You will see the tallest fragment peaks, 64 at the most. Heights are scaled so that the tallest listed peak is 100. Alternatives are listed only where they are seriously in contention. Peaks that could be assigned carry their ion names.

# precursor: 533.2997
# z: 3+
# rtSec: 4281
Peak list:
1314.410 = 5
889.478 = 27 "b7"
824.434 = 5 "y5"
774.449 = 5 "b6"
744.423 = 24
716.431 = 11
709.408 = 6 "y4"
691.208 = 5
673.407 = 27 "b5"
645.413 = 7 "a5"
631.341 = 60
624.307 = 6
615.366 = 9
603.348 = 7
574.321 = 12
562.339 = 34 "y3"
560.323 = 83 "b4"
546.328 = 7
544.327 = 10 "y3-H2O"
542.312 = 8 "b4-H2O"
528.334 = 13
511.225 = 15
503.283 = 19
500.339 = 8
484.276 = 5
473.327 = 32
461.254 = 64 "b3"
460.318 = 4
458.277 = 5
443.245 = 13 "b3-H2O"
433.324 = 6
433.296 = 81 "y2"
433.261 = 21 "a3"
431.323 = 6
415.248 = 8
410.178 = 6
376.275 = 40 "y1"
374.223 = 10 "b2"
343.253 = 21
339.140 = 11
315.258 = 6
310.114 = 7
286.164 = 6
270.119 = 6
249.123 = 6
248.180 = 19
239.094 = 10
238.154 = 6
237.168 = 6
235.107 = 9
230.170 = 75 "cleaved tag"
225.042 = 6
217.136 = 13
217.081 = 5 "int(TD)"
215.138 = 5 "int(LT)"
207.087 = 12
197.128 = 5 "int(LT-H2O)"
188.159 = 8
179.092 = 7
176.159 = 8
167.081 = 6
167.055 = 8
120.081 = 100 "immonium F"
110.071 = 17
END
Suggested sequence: (+229.16)-GSSVLTDFEGK(+229.16)
ID confidence: secure, 99%
Chemical formula: C65[13C]8H118N14[15N]2O23
Calculated mass: 1596.8765 Da
Matched intensity: 57%
Organism: Homo sapiens
Precursor neutral mass: 1596.877 Da
Stretches of unproven order: G1-S2

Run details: The sample was taken from Homo sapiens. Conditions of this sample: strain: KKU-213; material: biliary tract cancer cells; extract: IMAC phosphopeptide enrichment. The digest was prepared with trypsin. Measured on Q Exactive.